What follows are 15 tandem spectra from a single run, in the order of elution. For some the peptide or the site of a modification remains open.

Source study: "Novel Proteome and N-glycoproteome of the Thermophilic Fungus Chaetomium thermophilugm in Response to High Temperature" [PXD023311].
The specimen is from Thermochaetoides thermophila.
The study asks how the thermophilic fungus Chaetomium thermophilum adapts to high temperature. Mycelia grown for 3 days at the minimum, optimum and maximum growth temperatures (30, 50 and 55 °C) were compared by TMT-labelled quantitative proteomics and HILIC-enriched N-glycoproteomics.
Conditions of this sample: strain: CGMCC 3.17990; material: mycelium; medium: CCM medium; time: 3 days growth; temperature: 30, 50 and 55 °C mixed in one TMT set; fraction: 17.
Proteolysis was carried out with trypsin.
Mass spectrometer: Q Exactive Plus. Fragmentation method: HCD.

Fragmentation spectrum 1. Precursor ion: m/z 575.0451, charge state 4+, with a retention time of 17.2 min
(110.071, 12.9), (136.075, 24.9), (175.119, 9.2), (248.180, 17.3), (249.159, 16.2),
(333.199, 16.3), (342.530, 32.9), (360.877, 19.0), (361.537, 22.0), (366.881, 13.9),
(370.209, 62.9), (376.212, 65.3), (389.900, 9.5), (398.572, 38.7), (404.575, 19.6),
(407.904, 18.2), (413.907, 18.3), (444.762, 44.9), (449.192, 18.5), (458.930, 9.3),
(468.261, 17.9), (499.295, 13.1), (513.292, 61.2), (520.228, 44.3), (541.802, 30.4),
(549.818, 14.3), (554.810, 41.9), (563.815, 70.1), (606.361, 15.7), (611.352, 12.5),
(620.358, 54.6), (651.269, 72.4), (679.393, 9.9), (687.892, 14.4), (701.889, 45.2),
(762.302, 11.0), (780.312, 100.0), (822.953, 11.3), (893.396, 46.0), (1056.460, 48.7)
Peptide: [TMT6plex]-DGK[TMT6plex]EHTIYIEMAC[Carbamidomethyl]NR as its M+2 isotope
Posterior probability: 99%
Also possible: n/a
From protein: Alpha-mannosidase (CTHT_0067100, G0SGP6)
Peak labels: {"175.119": "y1+", "449.192": "y3+", "520.228": "y4+", "651.269": "y5+", "780.312": "y6+", "893.396": "y7+", "1056.460": "y8+", "444.762": "b4++", "513.292": "b5++", "342.530": "b5+++", "563.815": "b6++", "376.212": "b6+++", "620.358": "b7++", "413.907": "b7+++", "701.889": "b8++", "468.261": "b8+++", "822.953": "b10++", "762.302": "y6-H2O+", "554.810": "b6-H2O++", "611.352": "b7-H2O++", "110.071": "Imm-H", "136.075": "Imm-Y"}

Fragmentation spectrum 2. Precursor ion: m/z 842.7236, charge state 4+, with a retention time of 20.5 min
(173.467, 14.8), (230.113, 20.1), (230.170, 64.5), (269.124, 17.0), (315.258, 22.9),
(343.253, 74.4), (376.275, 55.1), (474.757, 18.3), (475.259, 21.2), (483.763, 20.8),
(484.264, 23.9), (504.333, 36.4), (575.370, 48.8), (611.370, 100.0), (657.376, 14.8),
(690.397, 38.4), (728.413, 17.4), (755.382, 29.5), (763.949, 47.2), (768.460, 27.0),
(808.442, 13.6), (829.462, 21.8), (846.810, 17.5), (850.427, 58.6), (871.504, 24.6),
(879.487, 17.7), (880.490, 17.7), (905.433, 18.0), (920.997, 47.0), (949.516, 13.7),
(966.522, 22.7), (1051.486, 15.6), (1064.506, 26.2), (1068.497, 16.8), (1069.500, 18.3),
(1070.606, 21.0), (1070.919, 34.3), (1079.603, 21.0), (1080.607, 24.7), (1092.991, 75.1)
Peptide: [TMT6plex]-VGEAAATPATAK[TMT6plex]PAGPPK[TMT6plex]PPDFQFSAR as its M+1 isotope
Posterior probability: 90%
Also possible: n/a
From protein: Putative pre-mRNA splicing factor (CTHT_0011550, G0S0X2)
Peak labels: {"755.382": "y6+", "1064.506": "y9+", "808.442": "y12++", "920.997": "y15++", "846.810": "y20+++", "880.490": "y21+++", "657.376": "b5+", "728.413": "b6+", "829.462": "b7+", "763.949": "b12++", "768.460": "b18+++", "871.504": "b21+++", "230.170": "tag ion"}

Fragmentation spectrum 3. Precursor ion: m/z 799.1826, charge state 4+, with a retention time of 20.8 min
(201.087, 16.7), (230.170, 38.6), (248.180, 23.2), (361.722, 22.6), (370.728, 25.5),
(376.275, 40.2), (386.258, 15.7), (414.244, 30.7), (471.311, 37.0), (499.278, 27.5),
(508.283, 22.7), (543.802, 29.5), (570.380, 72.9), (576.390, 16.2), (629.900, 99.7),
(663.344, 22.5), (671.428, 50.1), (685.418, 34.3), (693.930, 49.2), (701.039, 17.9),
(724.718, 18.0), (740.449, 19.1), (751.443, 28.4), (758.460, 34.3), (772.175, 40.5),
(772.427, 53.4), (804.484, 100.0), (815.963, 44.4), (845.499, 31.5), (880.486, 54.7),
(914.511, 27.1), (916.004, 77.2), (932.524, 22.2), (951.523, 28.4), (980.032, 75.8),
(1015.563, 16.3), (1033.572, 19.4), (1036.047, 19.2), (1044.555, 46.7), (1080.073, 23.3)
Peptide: [TMT6plex]-AGLVTSSSTAEGAAEEDQPK[TMT6plex]PMSLK[TMT6plex] as its M+2 isotope
Posterior probability: 99%
Also possible: n/a
From protein: Putative myosin I binding protein (CTHT_0037770, G0S869)
Peak labels: {"376.275": "y1+", "576.390": "y3+", "804.484": "y5+", "629.900": "y7++", "693.930": "y8++", "751.443": "y9++", "815.963": "y10++", "880.486": "y11++", "916.004": "y12++", "951.523": "y13++", "980.032": "y14++", "1044.555": "y15++", "1080.073": "y16++", "471.311": "b3+", "570.380": "b4+", "671.428": "b5+", "758.460": "b6+", "845.499": "b7+", "932.524": "b8+", "1033.572": "b9+", "685.418": "y8-NH3++", "1036.047": "y15-NH3++", "740.449": "b6-H2O+", "914.511": "b8-H2O+", "1015.563": "b9-H2O+", "201.087": "internal-AE", "230.170": "tag ion"}

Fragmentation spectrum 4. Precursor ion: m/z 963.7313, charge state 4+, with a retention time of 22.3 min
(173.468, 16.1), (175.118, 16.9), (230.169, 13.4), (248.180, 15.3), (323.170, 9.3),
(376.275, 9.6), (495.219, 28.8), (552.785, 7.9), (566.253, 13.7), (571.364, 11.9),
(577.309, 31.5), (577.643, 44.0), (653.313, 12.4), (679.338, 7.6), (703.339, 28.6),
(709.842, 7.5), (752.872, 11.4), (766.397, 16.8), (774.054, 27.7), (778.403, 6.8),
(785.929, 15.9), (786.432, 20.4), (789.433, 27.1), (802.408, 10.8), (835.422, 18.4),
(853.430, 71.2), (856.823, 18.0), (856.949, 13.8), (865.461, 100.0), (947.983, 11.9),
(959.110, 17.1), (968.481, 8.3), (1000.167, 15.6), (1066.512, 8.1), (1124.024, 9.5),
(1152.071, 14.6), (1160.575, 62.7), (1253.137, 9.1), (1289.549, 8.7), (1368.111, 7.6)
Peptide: [TMT6plex]-EFM[Oxidation]LSPPQGDALPAGSYDPGRDTYQAPPK[TMT6plex]DR as its M+1 isotope
Posterior probability: 60%
Also possible: n/a
Peak labels: {"175.118": "y1+", "865.461": "y13++", "577.309": "y13+++", "1160.575": "y19++", "774.054": "y19+++", "835.422": "y21+++", "1000.167": "y26+++", "653.313": "b3+", "766.397": "b4+", "853.430": "b5+", "856.949": "y13-NH3++", "1152.071": "y19-NH3++", "789.433": "b5-CH4SO+", "323.170": "internal-PPQ", "495.219": "internal-PPQGD", "566.253": "internal-PPQGDA", "230.169": "tag ion", "577.643": "y13+++ M+1"}

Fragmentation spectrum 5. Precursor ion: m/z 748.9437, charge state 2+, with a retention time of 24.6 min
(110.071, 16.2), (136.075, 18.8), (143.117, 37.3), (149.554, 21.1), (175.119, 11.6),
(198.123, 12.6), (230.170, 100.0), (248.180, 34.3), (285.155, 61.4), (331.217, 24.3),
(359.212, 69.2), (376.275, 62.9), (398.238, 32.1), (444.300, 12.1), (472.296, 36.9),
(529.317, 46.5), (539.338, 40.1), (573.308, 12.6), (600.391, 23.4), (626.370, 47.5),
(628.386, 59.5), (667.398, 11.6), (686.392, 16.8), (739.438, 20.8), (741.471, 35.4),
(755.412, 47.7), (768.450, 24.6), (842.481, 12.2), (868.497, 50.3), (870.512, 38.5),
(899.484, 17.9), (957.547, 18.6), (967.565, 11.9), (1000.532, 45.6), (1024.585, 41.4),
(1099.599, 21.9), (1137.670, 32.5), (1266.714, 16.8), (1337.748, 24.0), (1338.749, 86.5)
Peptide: [TMT6plex]-ELGVIESYK[TMT6plex] as its M+1 isotope
Posterior probability: 99%
Also possible: n/a
From protein: T-complex protein 1 subunit beta (CTHT_0000220, G0RXS5)
Peak labels: {"376.275": "y1+", "539.338": "y2+", "626.370": "y3+", "755.412": "y4+", "868.497": "y5+", "967.565": "y6+", "1024.585": "y7+", "1137.670": "y8+", "359.212": "b1+", "472.296": "b2+", "529.317": "b3+", "628.386": "b4+", "741.471": "b5+", "870.512": "b6+", "957.547": "b7+", "331.217": "a1+", "444.300": "a2+", "600.391": "a4+", "739.438": "precursor-H2O++", "136.075": "Imm-Y", "230.170": "tag ion"}

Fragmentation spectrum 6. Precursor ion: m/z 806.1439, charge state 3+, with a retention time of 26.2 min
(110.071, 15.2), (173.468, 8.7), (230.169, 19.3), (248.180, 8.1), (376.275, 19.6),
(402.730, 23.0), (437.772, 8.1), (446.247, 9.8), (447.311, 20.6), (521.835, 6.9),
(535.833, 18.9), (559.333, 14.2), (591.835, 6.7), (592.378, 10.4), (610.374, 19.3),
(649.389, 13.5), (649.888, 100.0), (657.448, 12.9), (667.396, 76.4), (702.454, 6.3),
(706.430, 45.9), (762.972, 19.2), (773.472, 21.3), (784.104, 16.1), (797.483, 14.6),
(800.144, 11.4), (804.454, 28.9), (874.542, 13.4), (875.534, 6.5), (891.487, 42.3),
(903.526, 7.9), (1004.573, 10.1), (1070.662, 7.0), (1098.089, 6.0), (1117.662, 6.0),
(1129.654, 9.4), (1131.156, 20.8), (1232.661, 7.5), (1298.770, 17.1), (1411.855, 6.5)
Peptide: [TMT6plex]-K[TMT6plex]DTAPVIDLLSHGYAK[TMT6plex] as its M+1 isotope
Posterior probability: 99%
Also possible: n/a
From protein: Large ribosomal subunit protein uL15 (CTHT_0067510, G0SGT6)
Peak labels: {"376.275": "y1+", "447.311": "y2+", "610.374": "y3+", "667.396": "y4+", "804.454": "y5+", "402.730": "y5++", "891.487": "y6+", "446.247": "y6++", "1004.573": "y7+", "1117.662": "y8+", "559.333": "y8++", "702.454": "b2+", "874.542": "b4+", "437.772": "b4++", "1070.662": "b6+", "535.833": "b6++", "592.378": "b7++", "1298.770": "b8+", "649.888": "b8++", "1411.855": "b9+", "706.430": "b9++", "762.972": "b10++", "903.526": "b13++", "649.389": "y4-H2O+", "797.483": "b11-H2O++", "110.071": "Imm-H", "230.169": "tag ion"}

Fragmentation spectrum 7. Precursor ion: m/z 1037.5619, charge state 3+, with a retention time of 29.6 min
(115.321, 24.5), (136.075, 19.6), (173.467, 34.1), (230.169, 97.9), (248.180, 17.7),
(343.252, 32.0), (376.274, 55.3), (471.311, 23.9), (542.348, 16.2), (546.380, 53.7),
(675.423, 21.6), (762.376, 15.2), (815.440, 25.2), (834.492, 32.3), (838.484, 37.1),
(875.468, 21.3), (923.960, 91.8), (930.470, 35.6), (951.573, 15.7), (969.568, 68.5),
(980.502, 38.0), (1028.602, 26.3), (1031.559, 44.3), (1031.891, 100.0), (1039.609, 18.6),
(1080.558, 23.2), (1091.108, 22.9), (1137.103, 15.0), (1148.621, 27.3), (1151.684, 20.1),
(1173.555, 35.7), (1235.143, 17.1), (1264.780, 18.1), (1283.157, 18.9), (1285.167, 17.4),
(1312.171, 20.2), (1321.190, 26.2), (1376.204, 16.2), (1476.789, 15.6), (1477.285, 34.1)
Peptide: [TMT6plex]-LQATGDDQN[Deamidated]SNK[TMT6plex]DLISLYEGIK[TMT6plex]
Posterior probability: 95%
Also possible: n/a
Precursor error: -3.6 ppm
From protein: GrpE protein homolog (CTHT_0016060, G0S257)
Peak labels: {"376.274": "y1+", "546.380": "y3+", "675.423": "y4+", "838.484": "y5+", "951.573": "y6+", "1151.684": "y8+", "969.568": "y13++", "1091.108": "y15++", "1148.621": "y16++", "1285.167": "y19++", "343.252": "b1+", "471.311": "b2+", "542.348": "b3+", "815.440": "b6+", "930.470": "b7+", "1173.555": "b9+", "923.960": "b13++", "980.502": "b14++", "1080.558": "b16++", "1137.103": "b17++", "1283.157": "b19++", "1312.171": "y20-NH3++", "1376.204": "y21-NH3++", "1031.559": "precursor-H2O+++", "1031.891": "precursor-NH3+++", "136.075": "Imm-Y", "230.169": "tag ion"}

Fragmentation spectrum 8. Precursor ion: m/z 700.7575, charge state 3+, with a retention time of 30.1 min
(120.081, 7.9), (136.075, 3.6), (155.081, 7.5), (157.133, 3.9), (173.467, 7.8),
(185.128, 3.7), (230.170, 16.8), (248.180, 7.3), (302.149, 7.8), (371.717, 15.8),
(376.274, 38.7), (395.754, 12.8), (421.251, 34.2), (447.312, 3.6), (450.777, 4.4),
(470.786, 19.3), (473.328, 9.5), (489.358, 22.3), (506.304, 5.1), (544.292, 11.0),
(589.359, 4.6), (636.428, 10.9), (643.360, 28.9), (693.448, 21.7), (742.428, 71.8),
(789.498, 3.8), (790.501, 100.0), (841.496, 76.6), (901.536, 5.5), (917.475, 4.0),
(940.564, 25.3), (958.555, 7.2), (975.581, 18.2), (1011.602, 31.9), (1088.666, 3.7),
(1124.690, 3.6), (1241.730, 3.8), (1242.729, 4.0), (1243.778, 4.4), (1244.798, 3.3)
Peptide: [TMT6plex]-QADVVVVAIGQPGFIK[TMT6plex] as its M+1 isotope
Posterior probability: 99%
Also possible: n/a
From protein: C-1-tetrahydrofolate synthase, cytoplasmic (CTHT_0045900, G0S9H4)
Peak labels: {"376.274": "y1+", "489.358": "y2+", "636.428": "y3+", "693.448": "y4+", "790.501": "y5+", "395.754": "y5++", "975.581": "y7+", "1088.666": "y8+", "544.292": "b3+", "643.360": "b4+", "742.428": "b5+", "841.496": "b6+", "940.564": "b7+", "1011.602": "b8+", "1124.690": "b9+", "901.536": "y6-NH3+", "958.555": "y7-NH3+", "155.081": "internal-PG", "157.133": "internal-AI-CO", "185.128": "internal-AI", "302.149": "internal-PGF", "120.081": "Imm-F", "230.170": "tag ion"}

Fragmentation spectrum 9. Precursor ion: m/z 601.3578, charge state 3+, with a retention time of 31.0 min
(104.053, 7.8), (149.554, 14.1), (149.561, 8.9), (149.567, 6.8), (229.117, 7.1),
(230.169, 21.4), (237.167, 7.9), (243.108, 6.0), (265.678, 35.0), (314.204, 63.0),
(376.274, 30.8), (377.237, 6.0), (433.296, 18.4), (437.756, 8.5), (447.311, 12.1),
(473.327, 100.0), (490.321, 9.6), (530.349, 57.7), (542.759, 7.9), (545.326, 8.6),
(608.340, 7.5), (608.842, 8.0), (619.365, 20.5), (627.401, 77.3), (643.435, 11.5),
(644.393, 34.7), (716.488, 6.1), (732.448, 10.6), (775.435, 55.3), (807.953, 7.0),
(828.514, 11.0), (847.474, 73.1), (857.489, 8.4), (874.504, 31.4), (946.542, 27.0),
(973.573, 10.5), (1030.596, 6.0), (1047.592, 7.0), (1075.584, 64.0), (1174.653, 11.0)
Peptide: [TMT6plex]-FIELDVEVPPGK[TMT6plex] as its M+1 isotope
Posterior probability: 99%
Also possible: n/a
From protein: Zinc finger domain-containing protein (CTHT_0005220, G0RY32)
Peak labels: {"376.274": "y1+", "433.296": "y2+", "530.349": "y3+", "265.678": "y3++", "627.401": "y4+", "314.204": "y4++", "377.237": "b1+", "490.321": "b2+", "619.365": "b3+", "732.448": "b4+", "847.474": "b5+", "946.542": "b6+", "1075.584": "b7+", "1174.653": "b8+", "1047.592": "a7+", "229.117": "internal-LD", "230.169": "tag ion"}

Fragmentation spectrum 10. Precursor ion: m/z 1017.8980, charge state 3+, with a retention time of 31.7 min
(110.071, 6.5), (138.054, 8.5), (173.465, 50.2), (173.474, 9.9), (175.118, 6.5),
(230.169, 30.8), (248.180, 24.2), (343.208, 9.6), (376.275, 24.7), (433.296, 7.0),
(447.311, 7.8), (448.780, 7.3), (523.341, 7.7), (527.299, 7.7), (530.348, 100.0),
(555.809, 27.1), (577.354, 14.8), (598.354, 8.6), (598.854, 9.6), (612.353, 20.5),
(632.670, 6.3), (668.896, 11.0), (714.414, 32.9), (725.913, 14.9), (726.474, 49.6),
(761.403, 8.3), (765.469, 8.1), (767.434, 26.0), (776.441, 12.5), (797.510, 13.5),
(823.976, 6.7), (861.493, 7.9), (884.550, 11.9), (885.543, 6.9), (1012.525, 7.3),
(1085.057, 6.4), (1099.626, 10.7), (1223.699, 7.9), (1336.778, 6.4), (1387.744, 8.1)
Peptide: [TMT6plex]-YLAHPIEGILNTIGETGSASAPVPGK[TMT6plex] as its M+1 isotope
Posterior probability: 99%
Also possible: n/a
From protein: 26S proteasome regulatory subunit-like protein (CTHT_0044010, G0S8Z7)
Peak labels: {"376.275": "y1+", "433.296": "y2+", "530.348": "y3+", "726.474": "y5+", "797.510": "y6+", "884.550": "y7+", "1099.626": "y10+", "577.354": "b3+", "714.414": "b4+", "527.299": "b7++", "555.809": "b8++", "1223.699": "b9+", "612.353": "b9++", "1336.778": "b10+", "668.896": "b10++", "725.913": "b11++", "776.441": "b12++", "861.493": "b14++", "767.434": "b12-H2O++", "823.976": "b13-H2O++", "110.071": "Imm-H", "230.169": "tag ion"}

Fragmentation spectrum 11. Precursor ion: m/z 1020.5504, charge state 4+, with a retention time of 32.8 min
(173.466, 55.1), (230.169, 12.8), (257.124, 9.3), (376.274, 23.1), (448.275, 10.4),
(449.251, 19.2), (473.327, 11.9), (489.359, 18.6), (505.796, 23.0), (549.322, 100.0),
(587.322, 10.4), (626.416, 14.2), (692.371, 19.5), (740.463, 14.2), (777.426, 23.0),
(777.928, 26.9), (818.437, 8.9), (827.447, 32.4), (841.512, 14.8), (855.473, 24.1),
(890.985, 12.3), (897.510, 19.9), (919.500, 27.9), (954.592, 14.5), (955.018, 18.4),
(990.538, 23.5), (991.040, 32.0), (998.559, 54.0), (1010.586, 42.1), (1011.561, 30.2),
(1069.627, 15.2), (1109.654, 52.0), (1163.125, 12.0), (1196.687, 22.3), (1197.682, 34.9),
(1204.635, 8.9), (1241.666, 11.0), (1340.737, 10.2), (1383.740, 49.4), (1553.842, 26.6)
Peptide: [TMT6plex]-AFTPPPGLVSGSQQGVMTLAAGAGVGIGEGADLTNHLK[TMT6plex] as its M+2 isotope
Posterior probability: 98%
Also possible: n/a
From protein: 2-oxoglutarate dehydrogenase, mitochondrial (CTHT_0001270, G0RZ09)
Peak labels: {"376.274": "y1+", "489.359": "y2+", "626.416": "y3+", "740.463": "y4+", "841.512": "y5+", "954.592": "y6+", "1069.627": "y7+", "1197.682": "y9+", "1383.740": "y11+", "692.371": "y11++", "1553.842": "y13+", "777.426": "y13++", "855.473": "y15++", "890.985": "y16++", "919.500": "y17++", "955.018": "y18++", "990.538": "y19++", "1163.125": "y22++", "448.275": "b2+", "549.322": "b3+", "897.510": "b7+", "1010.586": "b8+", "1109.654": "b9+", "1196.687": "b10+", "1340.737": "b12+", "257.124": "internal-QQ", "230.169": "tag ion", "777.928": "y13++ M+1", "991.040": "y19++ M+1"}

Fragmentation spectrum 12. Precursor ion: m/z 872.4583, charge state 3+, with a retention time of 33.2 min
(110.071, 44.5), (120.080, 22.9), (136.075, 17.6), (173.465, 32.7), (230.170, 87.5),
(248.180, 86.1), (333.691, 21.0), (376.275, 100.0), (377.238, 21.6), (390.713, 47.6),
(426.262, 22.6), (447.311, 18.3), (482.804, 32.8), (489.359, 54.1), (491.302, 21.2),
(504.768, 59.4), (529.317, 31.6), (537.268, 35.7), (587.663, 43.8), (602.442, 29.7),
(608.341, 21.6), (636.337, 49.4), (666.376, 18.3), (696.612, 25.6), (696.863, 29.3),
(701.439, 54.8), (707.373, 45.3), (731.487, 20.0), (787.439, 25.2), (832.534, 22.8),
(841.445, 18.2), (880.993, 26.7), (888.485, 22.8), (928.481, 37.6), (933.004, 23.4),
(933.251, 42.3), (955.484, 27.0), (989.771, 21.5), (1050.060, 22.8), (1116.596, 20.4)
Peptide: [TMT6plex]-ESVLETIDTTDIINSC[Carbamidomethyl]FAK[TMT6plex] as its M+1 isotope
Posterior probability: 90%
Also possible: n/a
From protein: Uncharacterized protein (CTHT_0018540, G0S2U7)
Peak labels: {"376.275": "y1+", "447.311": "y2+", "841.445": "y5+", "955.484": "y6+", "787.439": "b5+", "888.485": "b6+", "1116.596": "b8+", "120.080": "Imm-F", "230.170": "tag ion"}

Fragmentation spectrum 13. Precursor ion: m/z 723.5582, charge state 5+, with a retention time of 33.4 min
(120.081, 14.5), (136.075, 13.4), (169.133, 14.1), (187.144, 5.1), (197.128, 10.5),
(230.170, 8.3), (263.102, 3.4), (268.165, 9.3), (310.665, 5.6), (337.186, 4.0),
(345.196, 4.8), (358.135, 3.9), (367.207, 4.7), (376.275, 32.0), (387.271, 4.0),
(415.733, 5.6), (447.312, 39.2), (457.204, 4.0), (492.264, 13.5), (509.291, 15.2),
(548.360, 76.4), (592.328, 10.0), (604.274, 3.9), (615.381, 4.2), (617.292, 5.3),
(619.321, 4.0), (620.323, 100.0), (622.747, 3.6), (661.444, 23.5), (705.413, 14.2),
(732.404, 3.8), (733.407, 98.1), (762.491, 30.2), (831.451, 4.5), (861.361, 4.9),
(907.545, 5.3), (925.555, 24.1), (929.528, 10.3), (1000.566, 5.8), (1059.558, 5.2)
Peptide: [TMT6plex]-DFQIPVASFDEDC[Carbamidomethyl]GTTAFDGANVYTITAK[TMT6plex] as its M+2 isotope
Posterior probability: 90%
Also possible: n/a
From protein: homogentisate 1,2-dioxygenase (CTHT_0044520, G0S946)
Peak labels: {"376.275": "y1+", "447.312": "y2+", "548.360": "y3+", "661.444": "y4+", "762.491": "y5+", "925.555": "y6+", "345.196": "b1+", "492.264": "b2+", "620.323": "b3+", "733.407": "b4+", "929.528": "b6+", "1000.566": "b7+", "907.545": "y6-H2O+", "592.328": "a3+", "705.413": "a4+", "169.133": "internal-PV-CO", "197.128": "internal-PV", "263.102": "internal-FD", "268.165": "internal-PVA", "358.135": "internal-DGAN", "617.292": "internal-PVASFD", "120.081": "Imm-F", "136.075": "Imm-Y", "230.170": "tag ion"}

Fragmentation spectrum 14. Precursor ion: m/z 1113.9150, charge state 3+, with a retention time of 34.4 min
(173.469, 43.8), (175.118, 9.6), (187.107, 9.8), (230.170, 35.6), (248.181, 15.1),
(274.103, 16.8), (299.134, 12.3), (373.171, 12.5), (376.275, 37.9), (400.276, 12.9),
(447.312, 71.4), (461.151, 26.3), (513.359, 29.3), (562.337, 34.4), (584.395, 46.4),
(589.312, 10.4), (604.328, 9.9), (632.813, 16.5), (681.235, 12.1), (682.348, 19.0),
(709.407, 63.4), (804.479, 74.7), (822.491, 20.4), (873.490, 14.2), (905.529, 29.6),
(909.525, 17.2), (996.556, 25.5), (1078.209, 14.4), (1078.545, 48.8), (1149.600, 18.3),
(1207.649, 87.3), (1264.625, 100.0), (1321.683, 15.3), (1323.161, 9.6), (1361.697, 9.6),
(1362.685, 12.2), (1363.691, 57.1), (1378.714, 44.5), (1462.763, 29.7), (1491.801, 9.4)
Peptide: none found

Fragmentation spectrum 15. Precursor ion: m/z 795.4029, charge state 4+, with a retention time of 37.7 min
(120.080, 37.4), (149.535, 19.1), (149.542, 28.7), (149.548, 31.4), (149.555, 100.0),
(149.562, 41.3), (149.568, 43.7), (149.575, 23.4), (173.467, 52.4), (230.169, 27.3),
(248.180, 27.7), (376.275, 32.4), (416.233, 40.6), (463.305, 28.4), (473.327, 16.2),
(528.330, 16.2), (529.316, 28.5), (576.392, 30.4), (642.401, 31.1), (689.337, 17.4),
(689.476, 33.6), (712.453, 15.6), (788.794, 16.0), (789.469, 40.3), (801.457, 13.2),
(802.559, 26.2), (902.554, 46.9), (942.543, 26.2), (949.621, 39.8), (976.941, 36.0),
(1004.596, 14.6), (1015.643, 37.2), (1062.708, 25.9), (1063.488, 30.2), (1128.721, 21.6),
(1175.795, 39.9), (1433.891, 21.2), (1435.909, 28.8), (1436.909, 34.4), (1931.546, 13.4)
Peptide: [TMT6plex]-VAQIATELLEM[Oxidation]GADEIALGDTTGMGTAPR as its M+2 isotope
Posterior probability: 60%
Also possible: n/a
Peak labels: {"689.337": "y7+", "1063.488": "y11+", "528.330": "b3+", "712.453": "b5+", "942.543": "b7+", "230.169": "tag ion"}